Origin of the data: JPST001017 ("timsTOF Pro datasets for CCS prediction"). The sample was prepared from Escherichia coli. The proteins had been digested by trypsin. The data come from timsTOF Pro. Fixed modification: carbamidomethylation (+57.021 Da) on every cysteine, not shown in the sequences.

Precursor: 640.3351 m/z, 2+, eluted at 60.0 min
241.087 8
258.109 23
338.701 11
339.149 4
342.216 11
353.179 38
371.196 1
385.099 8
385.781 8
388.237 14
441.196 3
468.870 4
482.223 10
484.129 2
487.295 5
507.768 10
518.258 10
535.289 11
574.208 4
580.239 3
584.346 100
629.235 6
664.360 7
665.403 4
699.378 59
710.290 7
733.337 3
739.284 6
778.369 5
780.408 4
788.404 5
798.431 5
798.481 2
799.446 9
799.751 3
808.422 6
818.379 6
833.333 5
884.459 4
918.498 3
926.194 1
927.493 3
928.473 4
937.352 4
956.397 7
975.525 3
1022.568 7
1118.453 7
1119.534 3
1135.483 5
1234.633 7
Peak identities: 258.109 is int QE, 353.179 is b(3), 371.196 is y(4)-NH3, 388.237 is y(4), 441.196 is int EVDP, 482.223 is b(4), 487.295 is y(5), 584.346 is y(6), 699.378 is y(7), 798.431 is y(8), 927.493 is y(9)
Interpretation: [-17.0265]-QLQEVDPVAAAR (0.99)
Elemental formula: C55H90N16O19
Precursor mass error: -0.9 ppm
Bonds covered: 6 of 11
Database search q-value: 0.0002
From protein: tRNA dimethylallyltransferase (miaA, P16384)
Species: Escherichia coli
Measured neutral mass: 1278.656 Da